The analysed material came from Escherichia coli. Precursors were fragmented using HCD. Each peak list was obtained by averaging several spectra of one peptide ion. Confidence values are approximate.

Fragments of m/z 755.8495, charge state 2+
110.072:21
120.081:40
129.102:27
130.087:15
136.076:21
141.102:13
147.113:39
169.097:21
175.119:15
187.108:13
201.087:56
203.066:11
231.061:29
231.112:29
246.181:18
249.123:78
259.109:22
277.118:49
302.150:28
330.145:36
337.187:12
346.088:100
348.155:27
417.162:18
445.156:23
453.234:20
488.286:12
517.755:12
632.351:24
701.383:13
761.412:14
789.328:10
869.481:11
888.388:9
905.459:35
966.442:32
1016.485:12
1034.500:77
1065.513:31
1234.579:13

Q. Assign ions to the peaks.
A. {"147.113": "y1", "246.181": "y2", "1034.500": "y7", "517.755": "y7^2", "1234.579": "y9", "277.118": "b2", "348.155": "b3", "129.102": "y1-H2O", "130.087": "y1-NH3", "259.109": "b2-H2O", "330.145": "b3-H2O", "249.123": "a2", "789.328": "int. PAC(+305.07)VI", "888.388": "int. PAC(+305.07)VIV", "120.081": "Imm-F"}

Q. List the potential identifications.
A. EFAEPAC(+305.07)VIVK - 99%

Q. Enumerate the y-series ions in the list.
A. y1, y2, y7 and y9.